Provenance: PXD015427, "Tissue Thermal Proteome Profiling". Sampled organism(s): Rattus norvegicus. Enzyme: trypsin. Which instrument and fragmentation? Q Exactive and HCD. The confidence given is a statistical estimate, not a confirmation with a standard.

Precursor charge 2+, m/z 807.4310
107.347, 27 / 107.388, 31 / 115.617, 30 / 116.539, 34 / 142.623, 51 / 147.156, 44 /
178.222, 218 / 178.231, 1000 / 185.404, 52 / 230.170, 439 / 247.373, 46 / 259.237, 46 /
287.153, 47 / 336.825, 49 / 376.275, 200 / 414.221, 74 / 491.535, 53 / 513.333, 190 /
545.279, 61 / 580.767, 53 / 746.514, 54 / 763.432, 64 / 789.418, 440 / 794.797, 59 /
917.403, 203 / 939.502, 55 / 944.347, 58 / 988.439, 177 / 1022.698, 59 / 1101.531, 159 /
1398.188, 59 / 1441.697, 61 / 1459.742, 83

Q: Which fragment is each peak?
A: [(230.17, "cleaved tag"), (376.28, "y1+"), (513.33, "y2+"), (545.28, "b3+"), (917.40, "b6+"), (988.44, "b7+"), (1101.53, "b8+")]

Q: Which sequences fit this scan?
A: [TMT6plex]-EGEENEALHK[TMT6plex] - high, 99%